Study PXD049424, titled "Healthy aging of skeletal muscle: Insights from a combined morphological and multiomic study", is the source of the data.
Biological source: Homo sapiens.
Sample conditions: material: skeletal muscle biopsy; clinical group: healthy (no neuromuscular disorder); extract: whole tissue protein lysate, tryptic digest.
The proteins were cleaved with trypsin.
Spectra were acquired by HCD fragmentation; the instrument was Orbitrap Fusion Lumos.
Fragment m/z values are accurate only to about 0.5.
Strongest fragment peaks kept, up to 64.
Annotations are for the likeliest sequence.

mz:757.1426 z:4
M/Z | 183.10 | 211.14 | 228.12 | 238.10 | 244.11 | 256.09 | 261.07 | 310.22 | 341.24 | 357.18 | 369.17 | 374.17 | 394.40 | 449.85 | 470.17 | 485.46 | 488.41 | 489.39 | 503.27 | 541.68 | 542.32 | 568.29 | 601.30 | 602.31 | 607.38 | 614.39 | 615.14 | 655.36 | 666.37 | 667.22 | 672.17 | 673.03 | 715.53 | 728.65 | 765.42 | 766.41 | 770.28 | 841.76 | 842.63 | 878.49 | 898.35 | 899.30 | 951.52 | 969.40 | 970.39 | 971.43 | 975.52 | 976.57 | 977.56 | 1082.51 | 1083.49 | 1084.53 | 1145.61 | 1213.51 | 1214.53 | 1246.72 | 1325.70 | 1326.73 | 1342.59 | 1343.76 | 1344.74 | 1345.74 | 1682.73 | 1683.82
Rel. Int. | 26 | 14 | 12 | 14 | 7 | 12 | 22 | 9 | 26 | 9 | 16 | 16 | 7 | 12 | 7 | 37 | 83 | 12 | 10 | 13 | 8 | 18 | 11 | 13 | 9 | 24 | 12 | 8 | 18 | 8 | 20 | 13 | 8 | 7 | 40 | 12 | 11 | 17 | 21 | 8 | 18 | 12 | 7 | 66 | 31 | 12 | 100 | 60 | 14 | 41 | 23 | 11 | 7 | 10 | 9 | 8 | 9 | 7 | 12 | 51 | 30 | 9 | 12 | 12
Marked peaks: 244.11 [y2-NH3]; 261.07 [y2]; 357.18 [y3-NH3]; 374.17 [y3]; 449.85 [b8++]; 485.46 [b9++]; 488.41 [y8++]; 503.27 [y4]; 541.68 [b10++]; 568.29 [b5]; 607.38 [b11++]; 655.36 [b6]; 666.37 [y5]; 667.22 [y5 isotope]; 765.42 [y6]; 766.41 [y6 isotope]; 770.28 [b7]; 842.63 [y15++]; 878.49 [y7]; 898.35 [b8]; 899.30 [b8 isotope]; 951.52 [b9-H2O]; 969.40 [b9]; 970.39 [b9 isotope]; 975.52 [y8]; 976.57 [y8 isotope]; 1082.51 [b10]; 1083.49 [b10 isotope]; 1145.61 [y10]; 1213.51 [b11]; 1214.53 [b11 isotope]; 1246.72 [y11]; 1325.70 [y12-H2O]; 1342.59 [b12]; 1343.76 [y12]; 1344.74 [y12 isotope]; 1682.73 [b15]; 1683.82 [b15 isotope]
Assignment: HLEGMSDQAIMELNLPTGIPIVYELNK [high, 99%]
Mods: none; Calculated monoisotopic mass: 3024.5300 Da; Error: +3.7 ppm; Explained intensity: 72%; Bond coverage: 18 of 26; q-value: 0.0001; Species: Homo sapiens; Neutral mass: 3024.541 Da; Order taken from the database: H1-M5, L13-L15, G18-I19, N26-K27